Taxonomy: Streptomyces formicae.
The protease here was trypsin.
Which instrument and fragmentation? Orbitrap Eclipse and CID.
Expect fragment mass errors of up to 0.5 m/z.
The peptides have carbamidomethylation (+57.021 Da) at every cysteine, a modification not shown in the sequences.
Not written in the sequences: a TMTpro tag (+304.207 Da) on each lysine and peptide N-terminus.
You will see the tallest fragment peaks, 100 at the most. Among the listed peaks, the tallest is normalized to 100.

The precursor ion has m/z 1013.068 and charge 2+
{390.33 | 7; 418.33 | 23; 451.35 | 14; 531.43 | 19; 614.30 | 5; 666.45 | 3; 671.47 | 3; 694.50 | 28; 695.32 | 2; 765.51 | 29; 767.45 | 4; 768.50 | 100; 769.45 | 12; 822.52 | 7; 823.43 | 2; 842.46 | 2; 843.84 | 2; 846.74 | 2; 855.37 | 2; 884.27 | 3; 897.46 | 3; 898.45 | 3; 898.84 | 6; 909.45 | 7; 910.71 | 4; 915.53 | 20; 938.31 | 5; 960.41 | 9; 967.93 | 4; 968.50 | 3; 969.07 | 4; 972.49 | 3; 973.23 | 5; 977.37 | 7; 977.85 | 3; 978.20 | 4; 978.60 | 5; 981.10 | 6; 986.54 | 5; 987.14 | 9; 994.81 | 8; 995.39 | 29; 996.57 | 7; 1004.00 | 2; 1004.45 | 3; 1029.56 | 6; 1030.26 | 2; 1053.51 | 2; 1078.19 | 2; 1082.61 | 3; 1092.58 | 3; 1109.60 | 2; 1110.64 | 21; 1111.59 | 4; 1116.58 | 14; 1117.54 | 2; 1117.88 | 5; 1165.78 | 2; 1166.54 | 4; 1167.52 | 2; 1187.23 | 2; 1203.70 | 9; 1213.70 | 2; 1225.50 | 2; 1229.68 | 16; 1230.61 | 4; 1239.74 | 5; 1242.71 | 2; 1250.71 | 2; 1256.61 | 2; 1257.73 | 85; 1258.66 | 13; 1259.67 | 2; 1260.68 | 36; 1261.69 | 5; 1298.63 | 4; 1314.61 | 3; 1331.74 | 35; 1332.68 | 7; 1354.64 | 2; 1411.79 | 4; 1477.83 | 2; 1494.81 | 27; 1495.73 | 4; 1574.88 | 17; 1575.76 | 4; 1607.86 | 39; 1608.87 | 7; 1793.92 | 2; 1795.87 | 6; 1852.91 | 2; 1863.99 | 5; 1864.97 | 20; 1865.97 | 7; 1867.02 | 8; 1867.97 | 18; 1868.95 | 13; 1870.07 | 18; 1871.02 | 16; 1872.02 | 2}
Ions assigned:
y1 451.35
y2 614.30
y3 671.47
y4 768.50
y5 915.53
y6 1029.56
y7 1116.58
y8 1203.70
y9 1260.68
y10 1331.74
y11 1494.81
y12 1607.86
b1 418.33
b2 531.43
b3 694.50
b4 765.51
b5 822.52
b6 909.45
b7 996.57
b8 1110.64
b9 1257.73
b10 1354.64
b11 1411.79
b12 1574.88
y5-H2O 897.46
y9-H2O 1242.71
y10-NH3 1314.61
y11-NH3 1477.83
b8-H2O 1092.58
b9-H2O 1239.74
a1 390.33
a8 1082.61
a9 1229.68
b3 M+1 695.32
y4 M+1 769.45
b5 M+1 823.43
b8 M+1 1111.59
y7 M+1 1117.54
b9 M+1 1258.66
y9 M+1 1261.69
y10 M+1 1332.68
y11 M+1 1495.73
b12 M+1 1575.76
y12 M+1 1608.87
Putative IDs:
* ILYAGSSNFPGYK | high
Mods: only the fixed ones
Explained intensity: 68%
Cleavages seen: 12 of 12
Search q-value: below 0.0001
Protein's organism: Streptomyces formicae